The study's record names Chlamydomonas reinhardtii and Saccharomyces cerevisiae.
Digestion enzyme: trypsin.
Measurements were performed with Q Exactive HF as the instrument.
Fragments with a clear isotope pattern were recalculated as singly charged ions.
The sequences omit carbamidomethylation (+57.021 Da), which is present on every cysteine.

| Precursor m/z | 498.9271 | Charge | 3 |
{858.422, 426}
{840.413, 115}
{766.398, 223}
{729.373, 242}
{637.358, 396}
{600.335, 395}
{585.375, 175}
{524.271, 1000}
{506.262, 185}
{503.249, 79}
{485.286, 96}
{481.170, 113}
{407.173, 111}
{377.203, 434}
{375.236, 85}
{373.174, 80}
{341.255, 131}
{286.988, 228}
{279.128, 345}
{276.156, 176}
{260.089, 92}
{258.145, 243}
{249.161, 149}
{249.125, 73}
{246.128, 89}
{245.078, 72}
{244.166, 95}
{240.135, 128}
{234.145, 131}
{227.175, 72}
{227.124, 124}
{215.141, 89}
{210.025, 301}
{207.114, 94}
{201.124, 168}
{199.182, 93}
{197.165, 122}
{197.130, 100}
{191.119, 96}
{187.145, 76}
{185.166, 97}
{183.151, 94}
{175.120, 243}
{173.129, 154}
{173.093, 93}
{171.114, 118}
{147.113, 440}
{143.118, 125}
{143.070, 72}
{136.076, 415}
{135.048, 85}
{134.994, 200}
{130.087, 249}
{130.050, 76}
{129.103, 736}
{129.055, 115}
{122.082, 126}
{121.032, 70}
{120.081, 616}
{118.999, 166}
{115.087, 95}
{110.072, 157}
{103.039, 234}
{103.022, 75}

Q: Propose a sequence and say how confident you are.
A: KVISGDEEIFTEK
Match probability: 99%
Other contenders: none found

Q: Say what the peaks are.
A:
| m/z | ion |
|---|---|
| 120.081 | imm(F) |
| 129.103 | y1-H2O |
| 130.087 | y1-NH3 |
| 147.113 | y1 |
| 173.129 | internal IS-CO |
| 201.124 | internal IS |
| 245.078 | internal DE |
| 249.125 | internal FT |
| 258.145 | y2-H2O |
| 260.089 | internal SGD |
| 276.156 | y2 |
| 341.255 | b3 |
| 373.174 | internal ISGD |
| 377.203 | y3 |
| 506.262 | y4-H2O |
| 524.271 | y4 |
| 600.335 | b6 |
| 637.358 | y5 |
| 729.373 | b7 |
| 766.398 | y6 |
| 840.413 | b8-H2O |
| 858.422 | b8 |

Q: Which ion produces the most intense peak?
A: m/z 524.271 = y4; the last 4 residues (FTEK), charge 1+.

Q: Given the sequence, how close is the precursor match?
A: -1.2 ppm, based on a calculated m/z of 498.9277.

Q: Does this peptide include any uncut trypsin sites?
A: Cleavage was missed after K1, for a total of 1.